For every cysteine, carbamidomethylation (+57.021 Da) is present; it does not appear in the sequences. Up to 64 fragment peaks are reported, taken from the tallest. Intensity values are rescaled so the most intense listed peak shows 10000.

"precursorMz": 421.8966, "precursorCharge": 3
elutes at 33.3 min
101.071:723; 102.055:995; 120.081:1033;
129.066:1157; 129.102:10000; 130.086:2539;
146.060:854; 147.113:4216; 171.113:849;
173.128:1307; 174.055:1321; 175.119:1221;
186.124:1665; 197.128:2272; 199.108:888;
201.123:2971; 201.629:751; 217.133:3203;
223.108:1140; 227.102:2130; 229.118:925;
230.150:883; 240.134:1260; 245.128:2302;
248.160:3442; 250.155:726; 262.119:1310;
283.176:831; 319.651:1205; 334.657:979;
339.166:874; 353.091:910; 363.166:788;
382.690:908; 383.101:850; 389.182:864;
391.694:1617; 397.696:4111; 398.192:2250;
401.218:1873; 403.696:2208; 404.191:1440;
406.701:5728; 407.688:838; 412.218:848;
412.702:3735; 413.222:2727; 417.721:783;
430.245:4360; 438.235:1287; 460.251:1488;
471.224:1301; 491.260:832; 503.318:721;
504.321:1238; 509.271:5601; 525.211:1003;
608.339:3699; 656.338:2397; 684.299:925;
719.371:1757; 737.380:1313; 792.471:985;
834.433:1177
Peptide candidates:
1. GKPFPEVAW(+3.99)TK (90%)
Calculated mass: 1262.6659 Da
Precursor error: +1.6 ppm
Matched intensity: 45%
Bonds covered: 9 of 10
Protein's organism: Homo sapiens
Precursor neutral mass: 1262.668 Da
Order taken from the database: G1-K2
Identified fragments: 102.055 imm. E, 120.081 imm. F, 129.102 y1-H2O, 130.086 y1-NH3, 147.113 y1, 186.124 b2, 230.150 y2-H2O, 248.160 y2, 283.176 b3, 363.166 AW(+3.99)T internal, 413.222 b4-NH3, 417.721 y7++, 430.245 b4, 438.235 y3, 471.224 PFPE internal, 491.260 y8++, 509.271 y4, 608.339 y5, 656.338 b6, 719.371 y6-H2O, 737.380 y6, 834.433 y7

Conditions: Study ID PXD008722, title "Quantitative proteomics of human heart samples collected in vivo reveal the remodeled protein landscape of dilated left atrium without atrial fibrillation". The sample was prepared from Homo sapiens. Recorded for this sample: material: right atrium biopsy; clinical group: mitral valve regurgitation; fraction: 1. Digestion enzyme: trypsin. Note that the data were acquired on Q Exactive with HCD fragmentation.